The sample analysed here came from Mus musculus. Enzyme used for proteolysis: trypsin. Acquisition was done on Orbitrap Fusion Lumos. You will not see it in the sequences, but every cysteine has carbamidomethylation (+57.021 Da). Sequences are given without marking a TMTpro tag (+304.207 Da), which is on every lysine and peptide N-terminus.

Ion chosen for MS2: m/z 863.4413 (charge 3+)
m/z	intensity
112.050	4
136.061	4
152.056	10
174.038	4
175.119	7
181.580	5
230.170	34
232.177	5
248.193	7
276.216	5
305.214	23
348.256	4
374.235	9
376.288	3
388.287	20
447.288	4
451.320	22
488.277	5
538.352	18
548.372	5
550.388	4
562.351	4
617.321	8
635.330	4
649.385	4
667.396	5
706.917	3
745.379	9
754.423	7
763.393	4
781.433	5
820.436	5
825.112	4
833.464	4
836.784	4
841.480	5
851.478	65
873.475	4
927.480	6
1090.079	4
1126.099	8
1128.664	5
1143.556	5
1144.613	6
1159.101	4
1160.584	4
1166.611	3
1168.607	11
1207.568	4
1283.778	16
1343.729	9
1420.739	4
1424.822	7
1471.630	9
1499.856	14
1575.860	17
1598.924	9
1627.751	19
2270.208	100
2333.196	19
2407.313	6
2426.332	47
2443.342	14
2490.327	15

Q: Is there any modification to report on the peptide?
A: Yes. On the peptide: phosphorylation on S1 and oxidation on M5.

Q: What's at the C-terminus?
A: Residue: lysine (K).

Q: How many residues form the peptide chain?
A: Peptide length = 14 residues.

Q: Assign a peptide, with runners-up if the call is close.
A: {"S[Phospho]NEQM[Oxidation]VSEKPSESK": "99%"}

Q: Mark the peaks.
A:
851.478 y5
305.214 cleaved tag
451.320 y1
538.352 y2
1283.778 y6
1499.856 y8
745.379 b4-H3PO4
1598.924 y9
617.321 b3-H3PO4
754.423 y4
667.396 y3
841.480 y10-CH4SO^2
820.436 b9-H3PO4^2
488.277 b2-H3PO4
649.385 y3-H2O
833.464 y5-H2O
1207.568 b8-H3PO4
873.475 y10^2
706.917 y7^2

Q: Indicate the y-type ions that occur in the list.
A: y1, y2, y3, y4, y5, y6, y7, y8, y9 and y10.

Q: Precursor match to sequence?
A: Theoretical m/z 863.4414; mass error -0.1 ppm.